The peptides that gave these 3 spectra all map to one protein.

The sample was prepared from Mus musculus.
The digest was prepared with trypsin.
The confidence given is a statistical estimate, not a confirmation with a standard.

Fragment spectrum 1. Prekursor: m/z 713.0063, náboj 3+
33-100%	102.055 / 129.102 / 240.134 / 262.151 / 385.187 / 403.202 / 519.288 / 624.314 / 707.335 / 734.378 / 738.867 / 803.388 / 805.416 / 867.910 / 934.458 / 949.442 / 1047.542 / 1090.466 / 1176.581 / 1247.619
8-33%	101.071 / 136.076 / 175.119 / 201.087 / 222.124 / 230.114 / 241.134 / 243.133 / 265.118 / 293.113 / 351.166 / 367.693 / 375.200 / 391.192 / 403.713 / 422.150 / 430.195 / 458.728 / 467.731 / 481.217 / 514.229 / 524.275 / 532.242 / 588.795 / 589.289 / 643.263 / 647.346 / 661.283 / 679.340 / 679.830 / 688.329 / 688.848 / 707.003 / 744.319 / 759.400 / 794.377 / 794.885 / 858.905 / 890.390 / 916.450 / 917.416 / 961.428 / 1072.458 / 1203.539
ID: (-17.03)-QKYEETQAELEASQKESR
Chance of being right: 99%
Identified fragments:
y1 175.119
y2 262.151
y3 391.192
y4 519.288
y5 647.346
y6 734.378
y6^2 367.693
y7 805.416
y8 934.458
y8^2 467.731
y9 1047.542
y9^2 524.275
y10 1176.581
y10^2 588.795
y11 1247.619
y11^2 624.314
y13^2 738.867
y14^2 803.388
y15^2 867.910
y16^2 949.442
b2 240.134
b4 532.242
b5 661.283
b7 890.390
b8 961.428
b8^2 481.217
b9 1090.466
y8-H2O 916.450
y8-H2O^2 458.728
y12-H2O^2 679.340
y12-NH3^2 679.830
y14-H2O^2 794.377
y15-H2O^2 858.905
b2-H2O 222.124
b3-H2O 385.187
b4-H2O 514.229
b6-H2O 744.319
b9-H2O 1072.458
a3 375.200
precursor-H2O^3 707.003
precursor-NH3^3 707.335
internal-AE 201.087
internal-TQ 230.114
internal-EL 243.133
internal-YE-CO 265.118
internal-YE 293.113
internal-ETQA 430.195
immonium Q 101.071
immonium E 102.055
immonium Y 136.076
y14-H2O^2 13C 794.885

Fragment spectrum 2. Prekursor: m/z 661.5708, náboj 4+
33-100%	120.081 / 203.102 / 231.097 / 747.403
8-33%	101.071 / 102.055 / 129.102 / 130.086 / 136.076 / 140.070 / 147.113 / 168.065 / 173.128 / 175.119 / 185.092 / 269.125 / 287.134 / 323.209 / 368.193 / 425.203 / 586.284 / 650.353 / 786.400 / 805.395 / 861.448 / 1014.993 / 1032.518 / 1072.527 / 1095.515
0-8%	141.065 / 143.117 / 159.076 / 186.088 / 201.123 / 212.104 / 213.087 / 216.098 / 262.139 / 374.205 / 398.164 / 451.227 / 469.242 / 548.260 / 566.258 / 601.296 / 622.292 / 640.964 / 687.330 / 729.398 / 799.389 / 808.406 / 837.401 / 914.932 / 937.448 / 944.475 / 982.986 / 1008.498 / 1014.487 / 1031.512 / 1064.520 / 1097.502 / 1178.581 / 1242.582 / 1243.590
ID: TEGGATVTVKDDQVFSM(+15.99)NPPKYDK
Chance of being right: 99%
Identified fragments:
y1 147.113
y2 262.139
y3 425.203
y5 650.353
y6 747.403
y6^2 374.205
y7 861.448
y9 1095.515
y9^2 548.260
y10 1242.582
y17^2 1014.487
y21^2 1178.581
b2 231.097
y1-H2O 129.102
y1-NH3 130.086
y6-H2O 729.398
y9-CH4SO 1031.512
b2-H2O 213.087
b5-H2O 398.164
a2 203.102
internal-TV-CO 173.128
internal-GGA 186.088
internal-TV 201.123
internal-NP 212.104
internal-GGAT 287.134
internal-PPK 323.209
internal-PPKYD 601.296
immonium Q 101.071
immonium E 102.055
immonium F 120.081
immonium Y 136.076
y17^2 13C 1014.993
y10 13C 1243.590

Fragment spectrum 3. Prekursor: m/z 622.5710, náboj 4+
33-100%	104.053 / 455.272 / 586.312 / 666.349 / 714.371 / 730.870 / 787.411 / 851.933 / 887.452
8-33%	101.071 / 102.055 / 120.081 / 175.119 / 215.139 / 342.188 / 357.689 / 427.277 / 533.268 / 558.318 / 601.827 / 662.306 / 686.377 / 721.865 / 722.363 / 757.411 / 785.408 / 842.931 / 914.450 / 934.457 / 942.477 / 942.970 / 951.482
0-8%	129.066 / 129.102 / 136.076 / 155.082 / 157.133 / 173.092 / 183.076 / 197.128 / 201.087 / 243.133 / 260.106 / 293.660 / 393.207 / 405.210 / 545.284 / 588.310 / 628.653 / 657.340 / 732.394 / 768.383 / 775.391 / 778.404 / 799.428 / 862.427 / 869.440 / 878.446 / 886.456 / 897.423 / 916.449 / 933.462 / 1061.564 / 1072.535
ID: RANLMQAEIEELRASLEQTER
Chance of being right: 99%
Identified fragments:
y1 175.119
y3 405.210
y4 533.268
y5 662.306
y6 775.391
y7 862.427
y8 933.462
y9^2 545.284
y10^2 601.827
y11^2 666.349
y12^2 730.870
y13^2 787.411
y14^2 851.933
y15^2 887.452
y16^2 951.482
b3 342.188
b4 455.272
b5 586.312
b5^2 293.660
b6 714.371
b6^2 357.689
b7 785.408
b7^2 393.207
b8 914.450
y9-NH3 1072.535
y11-H2O^2 657.340
y12-H2O^2 721.865
y12-NH3^2 722.363
y13-H2O^2 778.404
y14-H2O^2 842.931
y15-H2O^2 878.446
y16-H2O^2 942.477
y16-NH3^2 942.970
b7-NH3 768.383
b8-NH3 897.423
a4 427.277
a5 558.318
a6 686.377
a7 757.411
a8 886.456
internal-AE-CO 173.092
internal-AE-H2O 183.076
internal-AE 201.087
internal-EI-CO 215.139
internal-EI 243.133
internal-MQ 260.106
immonium Q 101.071
immonium E 102.055
immonium M 104.053

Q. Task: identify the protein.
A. Myosin-4 (Myh4, Q5SX39).